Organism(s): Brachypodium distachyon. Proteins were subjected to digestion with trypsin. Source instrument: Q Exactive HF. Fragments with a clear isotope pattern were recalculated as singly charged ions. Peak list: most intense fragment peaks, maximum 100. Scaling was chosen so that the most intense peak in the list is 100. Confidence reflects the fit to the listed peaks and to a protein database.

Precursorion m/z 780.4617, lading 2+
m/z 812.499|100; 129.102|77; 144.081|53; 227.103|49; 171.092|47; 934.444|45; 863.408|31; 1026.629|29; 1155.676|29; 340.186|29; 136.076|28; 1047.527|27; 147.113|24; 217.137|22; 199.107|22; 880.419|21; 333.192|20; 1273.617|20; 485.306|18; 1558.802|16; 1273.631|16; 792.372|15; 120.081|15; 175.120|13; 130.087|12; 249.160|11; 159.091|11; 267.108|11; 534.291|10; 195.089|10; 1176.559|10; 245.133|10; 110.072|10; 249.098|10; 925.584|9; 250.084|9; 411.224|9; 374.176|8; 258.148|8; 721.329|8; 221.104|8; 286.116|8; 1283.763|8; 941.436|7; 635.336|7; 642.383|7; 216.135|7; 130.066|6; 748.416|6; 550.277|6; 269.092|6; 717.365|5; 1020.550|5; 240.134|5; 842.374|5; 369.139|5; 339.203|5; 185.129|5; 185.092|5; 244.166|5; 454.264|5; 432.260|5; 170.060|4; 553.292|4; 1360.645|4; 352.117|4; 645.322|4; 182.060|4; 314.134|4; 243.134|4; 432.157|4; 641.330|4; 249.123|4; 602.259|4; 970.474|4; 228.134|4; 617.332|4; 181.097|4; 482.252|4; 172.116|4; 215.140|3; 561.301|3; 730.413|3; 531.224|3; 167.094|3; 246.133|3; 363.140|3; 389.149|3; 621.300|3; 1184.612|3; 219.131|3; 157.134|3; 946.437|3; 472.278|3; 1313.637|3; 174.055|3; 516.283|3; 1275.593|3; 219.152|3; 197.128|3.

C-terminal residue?
Arginine [R].

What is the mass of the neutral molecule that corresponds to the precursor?
That works out to 1558.909 Da: (m/z − 1.00728) × 2.

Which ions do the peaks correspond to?
175.120 -> y1, 812.499 -> y7, 925.584 -> y8, 1026.629 -> y9, 1155.676 -> y10, 1283.763 -> y11, 642.383 -> y11^2, 534.291 -> b4, 635.336 -> b5, 748.416 -> b6, 516.283 -> b4-H2O, 617.332 -> b5-H2O, 730.413 -> b6-H2O, 249.160 -> a2, 472.278 -> internal KETI, 136.076 -> imm(Y)

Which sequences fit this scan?
1) LYKETIPVTQLVR (very strong)